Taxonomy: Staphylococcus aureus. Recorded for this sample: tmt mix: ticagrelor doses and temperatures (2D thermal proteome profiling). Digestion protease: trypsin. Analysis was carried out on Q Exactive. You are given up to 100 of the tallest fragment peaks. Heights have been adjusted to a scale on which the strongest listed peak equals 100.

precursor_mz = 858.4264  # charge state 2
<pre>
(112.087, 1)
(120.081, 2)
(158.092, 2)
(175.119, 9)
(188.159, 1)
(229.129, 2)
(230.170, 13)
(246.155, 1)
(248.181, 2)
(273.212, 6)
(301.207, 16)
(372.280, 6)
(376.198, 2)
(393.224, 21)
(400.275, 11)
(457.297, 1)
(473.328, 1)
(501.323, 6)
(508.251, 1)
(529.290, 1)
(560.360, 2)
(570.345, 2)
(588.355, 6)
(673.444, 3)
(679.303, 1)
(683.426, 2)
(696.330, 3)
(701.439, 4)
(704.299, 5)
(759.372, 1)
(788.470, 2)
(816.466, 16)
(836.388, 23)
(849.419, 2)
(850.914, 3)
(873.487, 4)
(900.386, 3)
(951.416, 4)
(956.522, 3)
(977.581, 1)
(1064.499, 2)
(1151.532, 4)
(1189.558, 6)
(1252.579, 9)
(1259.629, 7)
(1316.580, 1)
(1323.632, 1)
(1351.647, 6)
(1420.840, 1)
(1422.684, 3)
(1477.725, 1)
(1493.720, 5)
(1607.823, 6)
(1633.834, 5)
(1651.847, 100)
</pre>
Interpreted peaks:
immonium R-NH3	112.087
immonium F	120.081
y1-NH3	158.092
y1	175.119
y2-NH3	229.129
tag ion	230.170
y2	246.155
a1	273.212
b1	301.207
a2	372.280
y3-NH3	376.198
y3	393.224
b2	400.275
a3	473.328
b3	501.323
y4	508.251
a4	560.360
b4-H2O	570.345
b4	588.355
a5	673.444
y6-NH3	679.303
b5-H2O	683.426
y6	696.330
b5	701.439
a6	788.470
b6	816.466
y8-CH4SO	836.388
p-H2O²⁺	849.419
b7	873.487
y8	900.386
y9-CH4SO	951.416
b8-CH4SO	956.522
y10-CH4SO	1064.499
y11-CH4SO	1151.532
y12-CH4SO	1252.579
b11-CH4SO	1259.629
y12	1316.580
b11	1323.632
y13-CH4SO	1351.647
ID: [TMT6plex]-AVTSIDGM[Oxidation]TSDFAR (0.99)
Modified residues: a TMT 6/10/11-plex tag on the N-terminus and oxidation on M8 | Formula: C69[13C]4H119N18[15N]O26S | Theoretical neutral mass: 1714.8399 Da | Error: -1.0 ppm | Matched intensity: 60% | Bonds covered: 12 of 13 | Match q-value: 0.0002 | From protein: GMP synthase [glutamine-hydrolyzing] (guaA, P64296) | Position in protein: 462-475 | Species: Staphylococcus aureus | Order taken from the database: T9-S10